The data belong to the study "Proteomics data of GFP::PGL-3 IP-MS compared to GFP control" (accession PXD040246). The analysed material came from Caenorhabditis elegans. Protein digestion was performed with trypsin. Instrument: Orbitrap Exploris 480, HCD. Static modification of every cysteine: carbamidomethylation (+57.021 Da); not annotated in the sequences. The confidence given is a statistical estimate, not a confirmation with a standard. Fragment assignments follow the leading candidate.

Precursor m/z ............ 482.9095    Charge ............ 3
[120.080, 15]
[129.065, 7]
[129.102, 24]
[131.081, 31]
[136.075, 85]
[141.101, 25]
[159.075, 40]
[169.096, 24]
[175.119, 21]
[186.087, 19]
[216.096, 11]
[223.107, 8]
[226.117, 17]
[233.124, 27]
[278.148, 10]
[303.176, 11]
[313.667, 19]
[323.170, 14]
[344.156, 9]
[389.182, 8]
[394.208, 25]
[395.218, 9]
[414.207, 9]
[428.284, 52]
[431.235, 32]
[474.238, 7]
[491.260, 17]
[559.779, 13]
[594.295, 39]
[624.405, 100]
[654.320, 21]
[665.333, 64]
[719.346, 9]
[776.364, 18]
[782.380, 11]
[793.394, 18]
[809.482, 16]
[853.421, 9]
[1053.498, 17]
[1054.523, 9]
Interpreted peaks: {"Imm-Y": 136.075, "y5": 665.333, "y4": 594.295, "y3": 431.235, "a2": 141.101, "b4": 394.208, "b2": 169.096, "b6": 654.320, "y1": 175.119, "y6-NH3": 776.364, "y6": 793.394, "y8": 1053.498, "internal PQ": 226.117, "b5": 491.260, "internal PPQ": 323.170, "y2": 303.176, "b7": 782.380, "b8": 853.421, "y3-NH3": 414.207, "internal QPY": 389.182, "b5-NH3": 474.238}
Top candidate: APPQPYQAYQQR
Confidence in the match: confident, 99%
Not ruled out: -
Modifications: none
Precursor error: +1.0 ppm
Explained intensity: 54%
Bonds covered: 9 of 11
Measured neutral mass: 1445.707 Da
Residues the ladder does not order: A1-P2, P3-Q4